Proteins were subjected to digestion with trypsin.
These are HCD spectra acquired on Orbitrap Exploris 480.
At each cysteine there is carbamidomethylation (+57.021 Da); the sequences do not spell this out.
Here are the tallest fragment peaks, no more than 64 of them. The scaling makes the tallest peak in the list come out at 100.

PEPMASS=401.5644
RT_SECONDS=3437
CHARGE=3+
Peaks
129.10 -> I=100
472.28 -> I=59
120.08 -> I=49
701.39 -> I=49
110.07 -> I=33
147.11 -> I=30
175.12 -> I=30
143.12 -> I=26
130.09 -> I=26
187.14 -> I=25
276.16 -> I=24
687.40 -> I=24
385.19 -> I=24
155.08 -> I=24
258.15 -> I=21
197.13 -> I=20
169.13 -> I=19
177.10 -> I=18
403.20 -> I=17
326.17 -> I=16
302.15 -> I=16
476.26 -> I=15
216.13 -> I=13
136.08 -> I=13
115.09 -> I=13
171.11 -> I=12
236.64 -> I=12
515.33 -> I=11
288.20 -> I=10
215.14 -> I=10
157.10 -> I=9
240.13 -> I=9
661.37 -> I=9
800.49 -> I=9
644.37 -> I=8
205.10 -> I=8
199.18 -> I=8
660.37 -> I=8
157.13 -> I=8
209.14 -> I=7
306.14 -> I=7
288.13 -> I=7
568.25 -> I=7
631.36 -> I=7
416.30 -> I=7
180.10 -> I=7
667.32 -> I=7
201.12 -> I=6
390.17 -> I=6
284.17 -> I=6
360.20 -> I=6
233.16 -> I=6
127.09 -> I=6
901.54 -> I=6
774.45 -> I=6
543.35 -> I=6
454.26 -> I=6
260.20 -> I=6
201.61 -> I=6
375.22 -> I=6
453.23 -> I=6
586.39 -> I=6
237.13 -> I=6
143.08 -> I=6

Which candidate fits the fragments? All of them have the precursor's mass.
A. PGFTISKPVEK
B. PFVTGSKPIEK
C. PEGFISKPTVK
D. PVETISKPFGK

A, sequence PGFTISKPVEK. b and y ions that find a matching peak: 11 for A, 2 for B, 1 for C and 3 for D.

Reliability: very strong
Interpreted peaks:
120.08  immonium F
127.09  a2
129.10  y1-H2O
130.09  y1-NH3
147.11  y1
155.08  b2
236.64  y4(2+)
258.15  y2-H2O
276.16  y2
288.13  internal GFT-H2O
302.15  b3
306.14  internal GFT
326.17  internal PVE
375.22  y3
385.19  b4-H2O
403.20  b4
454.26  y4-H2O
472.28  y4
687.40  y6
800.49  y7
901.54  y8